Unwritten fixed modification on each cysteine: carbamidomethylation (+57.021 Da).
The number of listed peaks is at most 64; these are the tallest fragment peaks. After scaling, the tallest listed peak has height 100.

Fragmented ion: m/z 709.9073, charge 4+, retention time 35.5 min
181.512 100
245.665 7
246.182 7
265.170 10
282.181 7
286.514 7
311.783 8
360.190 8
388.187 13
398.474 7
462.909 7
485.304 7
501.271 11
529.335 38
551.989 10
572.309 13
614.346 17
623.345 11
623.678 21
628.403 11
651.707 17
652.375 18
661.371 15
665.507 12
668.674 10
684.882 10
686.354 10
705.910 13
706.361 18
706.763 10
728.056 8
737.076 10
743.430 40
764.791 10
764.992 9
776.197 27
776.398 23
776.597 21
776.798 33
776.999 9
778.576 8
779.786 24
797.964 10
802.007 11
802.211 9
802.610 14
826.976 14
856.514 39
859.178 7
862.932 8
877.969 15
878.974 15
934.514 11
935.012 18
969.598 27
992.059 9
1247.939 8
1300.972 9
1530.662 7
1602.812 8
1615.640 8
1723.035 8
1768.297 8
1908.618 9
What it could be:
1. [Gln->pyro-Glu]-QYLIAVKGEAKPTDKEIIIDVPLATK - high
Modified residues: cyclisation to pyroglutamate on the N-terminus
Elemental formula: C131H218N30O39
Calculated monoisotopic mass: 2835.5997 Da
Precursor mass error: +0.1 ppm
Intensity explained: 34%
Precursor neutral mass: 2835.600 Da
Stretches of unproven order: Q1-L3, V6-K11, P12-E16, P22-K26
Ion assignments:
y5: 529.335
y5²⁺: 265.170
y6: 628.403
y7: 743.430
y8: 856.514
y9: 969.598
y9²⁺: 485.304
y15²⁺: 826.976
b3: 388.187
b4: 501.271
b5: 572.309
b16²⁺: 877.969
b17²⁺: 934.514
b17³⁺: 623.345
b20³⁺: 737.076
a3: 360.190
int(PLA): 282.181
b17³⁺ M+1: 623.678
b17²⁺ M+1: 935.012

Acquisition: The sample derives from Chlamydomonas reinhardtii. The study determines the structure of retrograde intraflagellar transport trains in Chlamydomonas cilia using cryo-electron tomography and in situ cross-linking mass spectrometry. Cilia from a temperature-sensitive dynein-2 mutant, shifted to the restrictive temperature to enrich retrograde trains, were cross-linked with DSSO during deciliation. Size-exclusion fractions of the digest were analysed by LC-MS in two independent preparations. Proteins were proteolysed with trypsin. Recorded on Orbitrap Eclipse.